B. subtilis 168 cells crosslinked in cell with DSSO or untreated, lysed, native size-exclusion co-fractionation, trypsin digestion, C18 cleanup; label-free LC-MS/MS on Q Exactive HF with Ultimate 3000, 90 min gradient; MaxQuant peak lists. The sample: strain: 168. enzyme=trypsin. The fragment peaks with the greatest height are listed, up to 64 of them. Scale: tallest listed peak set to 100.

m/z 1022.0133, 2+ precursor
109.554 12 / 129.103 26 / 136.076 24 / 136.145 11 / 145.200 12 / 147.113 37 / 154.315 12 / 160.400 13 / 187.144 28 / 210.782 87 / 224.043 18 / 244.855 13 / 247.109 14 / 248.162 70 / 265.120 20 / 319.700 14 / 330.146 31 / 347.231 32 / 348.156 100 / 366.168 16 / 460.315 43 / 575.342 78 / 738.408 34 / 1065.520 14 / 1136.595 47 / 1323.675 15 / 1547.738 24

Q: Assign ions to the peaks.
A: y1-H2O = 129.103, imm(Y) = 136.076, y1 = 147.113, b2-H2O = 247.109, y2 = 248.162, b2 = 265.120, y3 = 347.231, b3-H2O = 348.156, b3 = 366.168, y4 = 460.315, y5 = 575.342, y6 = 738.408, y10 = 1136.595

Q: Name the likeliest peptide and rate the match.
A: YTTIQNWANNVYN[Deamidated]LVTK
How sure: very high

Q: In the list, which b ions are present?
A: b2 and b3.

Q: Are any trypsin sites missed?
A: Missed sites: 0.

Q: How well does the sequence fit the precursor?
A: Theoretical m/z 1022.0127; mass error +0.6 ppm.